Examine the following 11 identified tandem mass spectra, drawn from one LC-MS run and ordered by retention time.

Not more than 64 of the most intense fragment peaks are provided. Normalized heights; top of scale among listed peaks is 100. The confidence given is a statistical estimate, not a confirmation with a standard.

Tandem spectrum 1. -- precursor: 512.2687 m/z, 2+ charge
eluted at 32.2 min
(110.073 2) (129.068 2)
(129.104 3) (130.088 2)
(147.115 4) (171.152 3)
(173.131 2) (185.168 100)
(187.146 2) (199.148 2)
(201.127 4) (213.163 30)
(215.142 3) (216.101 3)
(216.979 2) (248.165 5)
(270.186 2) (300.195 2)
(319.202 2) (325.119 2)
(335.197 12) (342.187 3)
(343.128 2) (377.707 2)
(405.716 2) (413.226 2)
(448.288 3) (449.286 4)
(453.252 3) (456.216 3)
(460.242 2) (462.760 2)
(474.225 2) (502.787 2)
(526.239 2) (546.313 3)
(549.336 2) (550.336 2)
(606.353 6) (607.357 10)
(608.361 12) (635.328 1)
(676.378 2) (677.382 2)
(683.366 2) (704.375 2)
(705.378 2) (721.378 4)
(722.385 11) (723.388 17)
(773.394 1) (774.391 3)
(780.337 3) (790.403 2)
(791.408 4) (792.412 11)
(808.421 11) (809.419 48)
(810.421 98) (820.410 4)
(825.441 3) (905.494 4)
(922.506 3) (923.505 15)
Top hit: TNFENVATK 0.90
PTMs: none; Formula: C44H70N12O16; Calculated monoisotopic mass: 1022.5033 Da; Bond coverage: 4 of 8
Marked peaks: 129.10 -> y1-H2O, 130.09 -> y1-NH3, 147.12 -> y1, 201.13 -> y4-NH3++, 216.10 -> b2, 248.17 -> y2, 319.20 -> y3, 791.41 -> y7-NH3

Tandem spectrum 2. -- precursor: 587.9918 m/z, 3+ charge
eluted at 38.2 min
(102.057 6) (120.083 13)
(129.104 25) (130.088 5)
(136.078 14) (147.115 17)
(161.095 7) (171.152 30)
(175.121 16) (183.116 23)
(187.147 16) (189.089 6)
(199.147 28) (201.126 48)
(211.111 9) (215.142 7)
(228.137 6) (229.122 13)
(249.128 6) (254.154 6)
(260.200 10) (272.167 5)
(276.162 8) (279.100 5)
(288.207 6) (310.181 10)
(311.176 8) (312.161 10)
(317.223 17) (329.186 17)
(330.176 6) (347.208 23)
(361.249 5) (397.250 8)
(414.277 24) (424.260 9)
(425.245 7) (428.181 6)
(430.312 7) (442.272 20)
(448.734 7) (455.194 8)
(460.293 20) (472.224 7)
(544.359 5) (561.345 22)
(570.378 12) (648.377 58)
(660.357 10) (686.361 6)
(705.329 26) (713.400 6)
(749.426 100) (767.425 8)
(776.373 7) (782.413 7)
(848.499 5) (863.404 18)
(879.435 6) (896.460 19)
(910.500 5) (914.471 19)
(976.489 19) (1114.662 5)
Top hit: EVTIKDNNVTSTIATR 0.99
PTMs: none; Formula: C73H128N22O28; Calculated monoisotopic mass: 1760.9268 Da; Bond coverage: 9 of 15
Marked peaks: 102.06 -> a1, 161.10 -> int(TS-CO), 175.12 -> y1, 187.15 -> int(TI-CO), 189.09 -> int(TS), 201.13 -> a2, 211.11 -> b2-H2O, 215.14 -> int(TI), 229.12 -> b2, 272.17 -> y5-H2O++, 312.16 -> b3-H2O, 347.21 -> y3, 425.25 -> b4-H2O, 448.73 -> b8-H2O++, 460.29 -> y4, 472.22 -> int(KDNN), 561.35 -> y5, 648.38 -> y6, 660.36 -> y12++, 749.43 -> y7, 767.43 -> y14++, 782.41 -> b7-H2O, 848.50 -> y8, 896.46 -> b8-H2O, 914.47 -> b8
Likely interfering peptide: VVISAPASGDMK, 2+, precursor 587.82. Ions: 147.12 -> y1, 199.15 -> b2, 705.33 -> y7, 776.37 -> y8, 863.40 -> y9, 976.49 -> y10

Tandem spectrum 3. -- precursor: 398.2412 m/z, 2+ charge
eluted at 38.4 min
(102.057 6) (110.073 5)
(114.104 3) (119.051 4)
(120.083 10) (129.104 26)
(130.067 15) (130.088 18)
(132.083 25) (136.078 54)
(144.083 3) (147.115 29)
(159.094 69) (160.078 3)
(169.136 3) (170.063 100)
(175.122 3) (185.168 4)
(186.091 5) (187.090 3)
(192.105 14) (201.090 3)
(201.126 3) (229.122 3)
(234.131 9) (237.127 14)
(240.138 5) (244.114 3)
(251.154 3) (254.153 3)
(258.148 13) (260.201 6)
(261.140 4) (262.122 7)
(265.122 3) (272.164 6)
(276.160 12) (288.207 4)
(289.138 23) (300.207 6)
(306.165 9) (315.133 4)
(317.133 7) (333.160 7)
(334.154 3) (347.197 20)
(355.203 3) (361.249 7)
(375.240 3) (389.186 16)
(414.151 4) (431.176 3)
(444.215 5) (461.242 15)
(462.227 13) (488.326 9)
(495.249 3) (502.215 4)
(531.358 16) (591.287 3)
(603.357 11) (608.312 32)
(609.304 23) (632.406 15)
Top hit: YTGITLK 0.99
PTMs: none; Formula: C37H62N8O11; Calculated monoisotopic mass: 794.4538 Da; Bond coverage: 5 of 6
Marked peaks: 129.10 -> y1-H2O, 130.09 -> y1-NH3, 136.08 -> Y immonium, 147.12 -> y1, 237.13 -> a2, 254.15 -> int(TGI-H2O), 260.20 -> y2, 265.12 -> b2, 272.16 -> int(TGI), 361.25 -> y3, 531.36 -> y5, 632.41 -> y6

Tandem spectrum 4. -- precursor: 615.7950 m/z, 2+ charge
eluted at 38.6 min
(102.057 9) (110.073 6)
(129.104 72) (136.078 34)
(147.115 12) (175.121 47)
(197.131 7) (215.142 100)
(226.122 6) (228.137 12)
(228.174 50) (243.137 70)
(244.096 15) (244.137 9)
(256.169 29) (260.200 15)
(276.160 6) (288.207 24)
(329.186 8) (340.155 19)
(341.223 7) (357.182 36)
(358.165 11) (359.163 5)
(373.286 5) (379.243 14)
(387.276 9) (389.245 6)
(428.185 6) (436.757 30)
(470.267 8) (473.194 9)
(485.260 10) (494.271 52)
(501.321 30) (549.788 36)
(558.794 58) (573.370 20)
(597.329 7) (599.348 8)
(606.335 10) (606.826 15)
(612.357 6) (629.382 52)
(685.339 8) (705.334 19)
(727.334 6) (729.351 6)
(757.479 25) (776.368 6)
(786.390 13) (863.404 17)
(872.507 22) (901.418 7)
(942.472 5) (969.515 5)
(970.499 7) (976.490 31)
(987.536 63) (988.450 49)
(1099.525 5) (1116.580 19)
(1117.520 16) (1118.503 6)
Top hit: IESDTAEFYR 0.99
PTMs: none; Formula: C54H79N13O20; Calculated monoisotopic mass: 1229.5564 Da; Bond coverage: 6 of 9
Marked peaks: 102.06 -> E immonium, 136.08 -> Y immonium, 175.12 -> y1, 215.14 -> a2, 243.14 -> b2, 485.26 -> y3, 685.34 -> y5, 786.39 -> y6, 901.42 -> y7, 988.45 -> y8

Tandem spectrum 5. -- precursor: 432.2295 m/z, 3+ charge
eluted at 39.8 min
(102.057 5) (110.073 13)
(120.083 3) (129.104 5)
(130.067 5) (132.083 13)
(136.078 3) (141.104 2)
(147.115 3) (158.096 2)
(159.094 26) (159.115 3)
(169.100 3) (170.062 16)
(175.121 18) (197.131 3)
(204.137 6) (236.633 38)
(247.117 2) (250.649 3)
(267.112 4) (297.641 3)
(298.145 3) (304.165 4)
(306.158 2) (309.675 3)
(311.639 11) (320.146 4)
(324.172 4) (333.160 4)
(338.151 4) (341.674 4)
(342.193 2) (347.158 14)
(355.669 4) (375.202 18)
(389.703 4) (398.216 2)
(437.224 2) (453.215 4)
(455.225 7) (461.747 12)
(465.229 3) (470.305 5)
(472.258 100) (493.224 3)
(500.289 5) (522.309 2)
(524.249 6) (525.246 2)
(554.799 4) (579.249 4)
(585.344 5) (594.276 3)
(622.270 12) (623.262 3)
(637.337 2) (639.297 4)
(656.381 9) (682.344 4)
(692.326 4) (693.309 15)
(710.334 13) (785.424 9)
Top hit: WSVHEAIPAER 0.99
PTMs: none; Formula: C58H87N17O17; Calculated monoisotopic mass: 1293.6466 Da; Bond coverage: 9 of 10
Marked peaks: 102.06 -> E immonium, 110.07 -> H immonium, 141.10 -> int(PA-CO), 158.10 -> y1-NH3, 159.09 -> W immonium, 169.10 -> int(PA), 175.12 -> y1, 236.63 -> y4++, 267.11 -> int(HE), 298.15 -> int(PAE), 304.17 -> y2, 306.16 -> int(SVH-H2O), 324.17 -> int(SVH), 338.15 -> int(HEA), 355.67 -> b6++, 375.20 -> y3, 453.22 -> int(SVHE), 461.75 -> y8++, 472.26 -> y4, 554.80 -> y10++, 585.34 -> y5, 639.30 -> b5, 656.38 -> y6, 682.34 -> a6, 692.33 -> b6-H2O, 710.33 -> b6, 785.42 -> y7

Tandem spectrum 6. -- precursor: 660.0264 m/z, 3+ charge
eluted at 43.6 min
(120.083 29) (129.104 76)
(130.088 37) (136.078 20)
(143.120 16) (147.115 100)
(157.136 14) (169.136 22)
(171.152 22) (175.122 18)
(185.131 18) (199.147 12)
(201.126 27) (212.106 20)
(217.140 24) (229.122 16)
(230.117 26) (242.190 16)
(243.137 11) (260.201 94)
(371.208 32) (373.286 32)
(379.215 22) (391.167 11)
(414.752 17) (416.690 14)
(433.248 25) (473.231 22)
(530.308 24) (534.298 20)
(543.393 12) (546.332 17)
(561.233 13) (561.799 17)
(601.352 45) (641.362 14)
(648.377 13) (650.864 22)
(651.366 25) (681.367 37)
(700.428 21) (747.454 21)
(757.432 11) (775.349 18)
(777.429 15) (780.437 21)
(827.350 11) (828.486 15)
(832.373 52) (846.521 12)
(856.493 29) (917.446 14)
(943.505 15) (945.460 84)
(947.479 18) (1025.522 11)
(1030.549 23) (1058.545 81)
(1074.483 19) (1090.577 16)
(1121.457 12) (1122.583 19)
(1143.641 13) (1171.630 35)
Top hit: IAIAHHNVPNMVGQFTTK 0.90
PTMs: none; Formula: C88H140N26O24S; Calculated monoisotopic mass: 1977.0255 Da; Bond coverage: 8 of 17
Marked peaks: 120.08 -> F immonium, 129.10 -> y1-H2O, 130.09 -> y1-NH3, 147.12 -> y1, 157.14 -> a2, 185.13 -> b2, 379.22 -> b7++, 534.30 -> b10++, 681.37 -> y6, 780.44 -> y7, 856.49 -> b8, 1025.52 -> y9, 1122.58 -> y10
Likely interfering peptide: RVDMSGEGIILK, 2+, precursor 659.37. Ions: 260.20 -> y2, 371.21 -> b3, 373.29 -> y3, 543.39 -> y5, 775.35 -> b7, 832.37 -> b8, 945.46 -> b9, 1058.55 -> b10, 1171.63 -> b11

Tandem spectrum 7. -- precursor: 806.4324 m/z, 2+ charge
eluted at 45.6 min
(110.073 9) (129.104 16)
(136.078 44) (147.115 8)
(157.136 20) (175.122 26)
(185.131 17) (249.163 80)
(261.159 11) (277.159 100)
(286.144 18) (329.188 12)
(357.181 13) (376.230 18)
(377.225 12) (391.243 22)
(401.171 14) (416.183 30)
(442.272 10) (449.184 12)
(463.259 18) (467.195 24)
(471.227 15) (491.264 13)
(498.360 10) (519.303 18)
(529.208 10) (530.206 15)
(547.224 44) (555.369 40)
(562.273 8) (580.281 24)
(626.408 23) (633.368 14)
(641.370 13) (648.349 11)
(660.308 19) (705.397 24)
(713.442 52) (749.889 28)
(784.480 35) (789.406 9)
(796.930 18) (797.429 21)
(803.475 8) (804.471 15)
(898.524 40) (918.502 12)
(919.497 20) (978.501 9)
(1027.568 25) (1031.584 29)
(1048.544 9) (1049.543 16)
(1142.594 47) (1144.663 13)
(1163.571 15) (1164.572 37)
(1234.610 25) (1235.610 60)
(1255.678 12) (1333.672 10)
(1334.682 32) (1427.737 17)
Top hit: EAEHILDAVGITTNK at M+1 0.90
PTMs: none; Formula: C69H115N19O25; Calculated monoisotopic mass: 1609.8312 Da; Bond coverage: 9 of 14
Marked peaks: 110.07 -> H immonium, 129.10 -> y1-H2O, 147.12 -> y1, 261.16 -> y2, 449.18 -> b4-H2O, 463.26 -> y4, 467.20 -> b4, 562.27 -> b5-H2O, 580.28 -> b5, 633.37 -> y6, 641.37 -> y12++, 796.93 -> parent-H2O++, 797.43 -> parent-NH3++, 803.48 -> y8, 918.50 -> y9, 978.50 -> b9, 1031.58 -> y10, 1144.66 -> y11
Likely interfering peptide: YLVADEDVTLNTTR, 2+, precursor 805.41. Ions: 175.12 -> y1, 277.16 -> b2, 376.23 -> b3, 491.26 -> y4, 705.40 -> y6, 804.47 -> y7, 919.50 -> y8, 1048.54 -> y9, 1163.57 -> y10, 1234.61 -> y11, 1333.67 -> y12

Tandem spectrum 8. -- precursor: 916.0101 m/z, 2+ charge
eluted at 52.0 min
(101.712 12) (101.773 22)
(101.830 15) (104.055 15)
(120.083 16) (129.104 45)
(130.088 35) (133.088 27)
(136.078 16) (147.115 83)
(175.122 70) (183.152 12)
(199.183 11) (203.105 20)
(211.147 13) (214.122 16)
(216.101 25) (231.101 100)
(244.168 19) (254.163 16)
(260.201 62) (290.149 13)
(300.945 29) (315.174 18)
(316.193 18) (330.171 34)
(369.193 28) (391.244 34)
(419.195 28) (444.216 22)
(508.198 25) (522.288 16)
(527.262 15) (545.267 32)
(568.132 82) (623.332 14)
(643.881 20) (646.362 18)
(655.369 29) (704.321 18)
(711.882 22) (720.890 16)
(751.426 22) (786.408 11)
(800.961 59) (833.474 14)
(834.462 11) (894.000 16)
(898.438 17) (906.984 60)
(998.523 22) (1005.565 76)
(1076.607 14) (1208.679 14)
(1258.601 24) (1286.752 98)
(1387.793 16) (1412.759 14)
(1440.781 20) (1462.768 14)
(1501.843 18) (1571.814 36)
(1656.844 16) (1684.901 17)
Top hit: TEVNTPLSRPITMMIK 0.99
PTMs: none; Formula: C79H139N21O24S2; Calculated monoisotopic mass: 1829.9743 Da; Bond coverage: 11 of 15
Marked peaks: 104.06 -> M immonium, 129.10 -> y1-H2O, 130.09 -> y1-NH3, 147.12 -> y1, 183.15 -> int(PL-CO), 203.11 -> a2, 211.15 -> int(PL), 214.12 -> int(VN), 216.10 -> int(NT), 231.10 -> b2, 254.16 -> int(RP), 260.20 -> y2, 330.17 -> b3, 391.24 -> y3, 444.22 -> b4, 522.29 -> y4, 545.27 -> b5, 623.33 -> y5, 643.88 -> y11++, 646.36 -> b12-H2O++, 655.37 -> b12++, 711.88 -> b13-H2O++, 720.89 -> b13++, 751.43 -> y13++, 786.41 -> b14++, 800.96 -> y14++, 833.47 -> y7, 1076.61 -> y9, 1208.68 -> b11, 1286.75 -> y11, 1387.79 -> y12, 1440.78 -> b13, 1501.84 -> y13, 1571.81 -> b14, 1684.90 -> b15

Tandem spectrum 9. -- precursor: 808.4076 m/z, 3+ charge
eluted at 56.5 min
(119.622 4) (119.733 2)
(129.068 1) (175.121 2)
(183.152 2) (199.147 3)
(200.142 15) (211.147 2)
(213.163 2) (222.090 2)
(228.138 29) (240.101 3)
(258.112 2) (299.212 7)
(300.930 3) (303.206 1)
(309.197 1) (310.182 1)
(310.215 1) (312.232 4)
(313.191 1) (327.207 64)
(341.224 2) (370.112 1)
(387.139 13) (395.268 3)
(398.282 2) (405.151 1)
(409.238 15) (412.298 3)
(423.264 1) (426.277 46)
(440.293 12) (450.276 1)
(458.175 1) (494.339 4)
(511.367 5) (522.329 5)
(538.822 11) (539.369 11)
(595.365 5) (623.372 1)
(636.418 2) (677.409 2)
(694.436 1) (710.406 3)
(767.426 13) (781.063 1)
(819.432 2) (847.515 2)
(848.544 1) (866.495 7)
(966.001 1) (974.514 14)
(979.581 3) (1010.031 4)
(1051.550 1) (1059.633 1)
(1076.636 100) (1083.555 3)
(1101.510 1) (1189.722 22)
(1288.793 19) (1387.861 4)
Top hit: EQM(ox)APNVDRFEQDGLGGLFGVK 0.90
PTMs: oxidation on M3; Formula: C105H163N29O35S; Calculated monoisotopic mass: 2422.1587 Da; Bond coverage: 8 of 21
Marked peaks: 240.10 -> b2-H2O, 258.11 -> b2, 303.21 -> y3, 387.14 -> b3-H2O, 405.15 -> b3, 450.28 -> y4, 458.18 -> b4-H2O, 677.41 -> y7, 819.43 -> y15++, 847.52 -> y9, 966.00 -> y18-NH3++, 974.51 -> y18++, 1010.03 -> y19++, 1051.55 -> y20-CH4SO++, 1083.56 -> y20++
Likely interfering peptide: NLVVLPIVGSTIPHR, 2+, precursor 808.00. Ions: 175.12 -> y1, 228.14 -> b2, 327.21 -> b3, 409.24 -> y3, 426.28 -> b4, 623.37 -> y5, 636.42 -> b6, 710.41 -> y6, 767.43 -> y7, 866.50 -> y8, 979.58 -> y9, 1076.64 -> y10, 1189.72 -> y11, 1288.79 -> y12, 1387.86 -> y13

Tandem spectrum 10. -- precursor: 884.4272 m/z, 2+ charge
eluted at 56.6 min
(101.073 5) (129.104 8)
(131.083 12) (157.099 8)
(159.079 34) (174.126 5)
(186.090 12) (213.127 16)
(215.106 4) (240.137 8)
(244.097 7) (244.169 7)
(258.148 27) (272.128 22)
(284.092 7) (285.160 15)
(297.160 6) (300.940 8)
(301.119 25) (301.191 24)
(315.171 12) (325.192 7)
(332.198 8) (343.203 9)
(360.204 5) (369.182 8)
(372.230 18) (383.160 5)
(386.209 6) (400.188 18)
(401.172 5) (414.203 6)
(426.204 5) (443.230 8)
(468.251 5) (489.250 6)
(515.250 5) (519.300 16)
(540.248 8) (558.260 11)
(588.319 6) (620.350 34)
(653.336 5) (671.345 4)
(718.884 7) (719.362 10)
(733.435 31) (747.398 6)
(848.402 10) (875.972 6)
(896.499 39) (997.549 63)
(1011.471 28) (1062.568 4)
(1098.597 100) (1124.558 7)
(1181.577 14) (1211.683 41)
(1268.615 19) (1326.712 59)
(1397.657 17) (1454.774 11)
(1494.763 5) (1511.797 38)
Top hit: VDGVESGIYEMVENAR 0.90
PTMs: none; Formula: C74H118N20O28S; Calculated monoisotopic mass: 1766.8145 Da; Bond coverage: 12 of 15
Marked peaks: 215.11 -> b2, 272.13 -> b3, 360.20 -> y3, 489.25 -> y4, 588.32 -> y5, 719.36 -> y6, 848.40 -> y7, 1011.47 -> y8, 1124.56 -> y9, 1181.58 -> y10, 1268.62 -> y11, 1397.66 -> y12
Likely interfering peptide: SAVGQDLTTYITFAGPK, 2+, precursor 884.97. Ions: 159.08 -> b2, 244.17 -> y2, 258.15 -> b3, 301.19 -> y3, 315.17 -> b4, 372.23 -> y4, 443.23 -> b5, 519.30 -> y5, 558.26 -> b6, 620.35 -> y6, 671.35 -> b7, 733.44 -> y7, 896.50 -> y8, 997.55 -> y9, 1098.60 -> y10, 1211.68 -> y11, 1326.71 -> y12, 1454.77 -> y13, 1511.80 -> y14

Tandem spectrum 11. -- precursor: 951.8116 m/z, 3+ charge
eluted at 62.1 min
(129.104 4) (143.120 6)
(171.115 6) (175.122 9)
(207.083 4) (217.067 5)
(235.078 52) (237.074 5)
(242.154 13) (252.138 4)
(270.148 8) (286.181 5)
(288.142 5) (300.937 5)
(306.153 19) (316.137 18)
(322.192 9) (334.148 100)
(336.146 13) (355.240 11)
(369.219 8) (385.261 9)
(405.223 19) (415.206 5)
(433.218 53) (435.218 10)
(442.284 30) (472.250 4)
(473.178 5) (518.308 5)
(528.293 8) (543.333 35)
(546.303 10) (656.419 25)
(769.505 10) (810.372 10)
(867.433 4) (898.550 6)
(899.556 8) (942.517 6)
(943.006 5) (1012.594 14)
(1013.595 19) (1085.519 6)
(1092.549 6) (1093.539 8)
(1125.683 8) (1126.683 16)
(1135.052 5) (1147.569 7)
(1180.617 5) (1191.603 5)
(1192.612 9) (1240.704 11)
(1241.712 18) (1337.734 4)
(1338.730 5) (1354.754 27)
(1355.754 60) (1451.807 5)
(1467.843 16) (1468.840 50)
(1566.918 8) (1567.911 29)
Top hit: GLTAEIVTEISNM(ox)KEEPQWMLDFR 0.90
PTMs: oxidation on M13; Formula: C125H197N31O41S2; Calculated monoisotopic mass: 2852.3725 Da; Bond coverage: 8 of 23
Marked peaks: 143.12 -> a2, 171.12 -> b2, 175.12 -> y1, 322.19 -> y2, 472.25 -> b5, 867.43 -> y6, 1085.52 -> y17++, 1092.55 -> y8, 1135.05 -> y18++, 1191.60 -> y19++
Likely interfering peptide: M(ox)SVVINDLNEIITGPLR, 2+, precursor 950.53. Ions: 235.08 -> b2, 334.15 -> b3, 385.26 -> y3, 433.22 -> b4, 442.28 -> y4, 543.33 -> y5, 546.30 -> b5, 656.42 -> y6, 769.51 -> y7, 898.55 -> y8, 1012.59 -> y9, 1125.68 -> y10, 1240.70 -> y11, 1354.75 -> y12, 1467.84 -> y13, 1566.92 -> y14

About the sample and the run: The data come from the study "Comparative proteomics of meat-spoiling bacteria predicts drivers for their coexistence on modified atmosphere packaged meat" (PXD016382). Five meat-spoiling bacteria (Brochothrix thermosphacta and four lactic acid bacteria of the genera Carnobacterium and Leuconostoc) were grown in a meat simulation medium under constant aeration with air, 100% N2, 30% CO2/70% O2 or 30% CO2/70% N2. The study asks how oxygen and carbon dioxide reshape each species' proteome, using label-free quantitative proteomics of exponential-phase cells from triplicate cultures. The sample: material: bacterial cells; medium: meat simulation medium; time: exponential growth phase. Proteins were proteolysed with trypsin. Acquisition: HCD on Q Exactive HF-X.